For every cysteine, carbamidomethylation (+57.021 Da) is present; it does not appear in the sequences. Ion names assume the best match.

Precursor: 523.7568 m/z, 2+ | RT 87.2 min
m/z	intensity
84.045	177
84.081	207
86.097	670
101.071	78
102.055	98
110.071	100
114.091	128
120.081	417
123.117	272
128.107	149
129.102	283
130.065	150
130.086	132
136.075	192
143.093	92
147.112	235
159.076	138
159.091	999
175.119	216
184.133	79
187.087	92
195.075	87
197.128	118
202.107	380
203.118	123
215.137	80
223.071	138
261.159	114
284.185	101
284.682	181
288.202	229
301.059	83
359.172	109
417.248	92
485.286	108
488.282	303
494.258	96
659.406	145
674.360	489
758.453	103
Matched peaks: 175.119 is y1 +R | 288.202 is y2 +I | 417.248 is y3 +E | 488.282 is y4 +A | 674.360 is y5 +W | 159.076 is a2 | 84.045 is immonium E-H2O | 86.097 is immonium L/I | 102.055 is immonium E | 159.091 is immonium W
Candidate: DAWWAEIR (confidence 0.99)
PTMs: none; Chemical formula: C49H67N13O13; Bond coverage: 5 of 7; Neutral mass: 1045.499 Da

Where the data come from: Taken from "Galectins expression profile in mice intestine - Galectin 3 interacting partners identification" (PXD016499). Sample source (organism): Mus musculus. Sample conditions: strain: C57BL/6; material: jejunum enterocytes. Protease used: trypsin. For these spectra the fragmentation method was HCD.